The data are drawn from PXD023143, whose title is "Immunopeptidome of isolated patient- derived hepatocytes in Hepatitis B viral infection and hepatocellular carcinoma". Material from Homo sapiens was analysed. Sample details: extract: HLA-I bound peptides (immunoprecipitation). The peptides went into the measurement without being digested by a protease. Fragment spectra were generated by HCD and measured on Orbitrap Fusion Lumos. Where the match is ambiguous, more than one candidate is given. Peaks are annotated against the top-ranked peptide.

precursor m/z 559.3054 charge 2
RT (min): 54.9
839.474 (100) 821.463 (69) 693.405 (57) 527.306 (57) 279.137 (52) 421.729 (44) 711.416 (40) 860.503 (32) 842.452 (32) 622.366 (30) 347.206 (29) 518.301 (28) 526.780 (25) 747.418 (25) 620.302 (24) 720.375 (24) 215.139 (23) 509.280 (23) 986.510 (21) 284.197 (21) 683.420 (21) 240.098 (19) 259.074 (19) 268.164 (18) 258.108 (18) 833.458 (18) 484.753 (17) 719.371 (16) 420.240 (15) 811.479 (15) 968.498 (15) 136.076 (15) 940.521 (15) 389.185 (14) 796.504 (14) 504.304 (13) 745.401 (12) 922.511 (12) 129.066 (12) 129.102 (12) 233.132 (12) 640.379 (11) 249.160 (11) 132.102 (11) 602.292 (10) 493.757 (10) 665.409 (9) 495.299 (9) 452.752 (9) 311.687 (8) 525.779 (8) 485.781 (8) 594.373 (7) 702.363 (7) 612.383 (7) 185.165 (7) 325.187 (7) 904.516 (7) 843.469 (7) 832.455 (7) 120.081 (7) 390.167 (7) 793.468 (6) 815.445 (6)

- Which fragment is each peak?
  132.102	y_1 +I
279.137	y_2 +M[Oxidation]
747.418	y_6
860.503	y_7 +I
258.108	b_2 +EQ
640.379	b_5 +IRL
711.416	b_6 +A
839.474	b_7 +Q
420.240	b_7^2
986.510	b_8 +M[Oxidation]
493.757	b_8^2
215.139	y_2-64
389.185	y_3-18
390.167	y_3-17
796.504	y_7-64
843.469	y_7-17
240.098	b_2-18
509.280	b_4-18
622.366	b_5-18
311.687	b_5-18^2
693.405	b_6-18
347.206	b_6-18^2
821.463	b_7-18
922.511	b_8-64
968.498	b_8-18
484.753	b_8-18^2
612.383	a_5
683.420	a_6
811.479	a_7
527.306	prec-64^2

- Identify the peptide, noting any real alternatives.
  EQIRLAQM[Oxidation]I, probability 0.99

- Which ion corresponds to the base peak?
  For m/z 839.474, the assignment is b_7: the first 7 residues (EQIRLAQ), charge 1+.

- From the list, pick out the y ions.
  y1, y2, y6 and y7.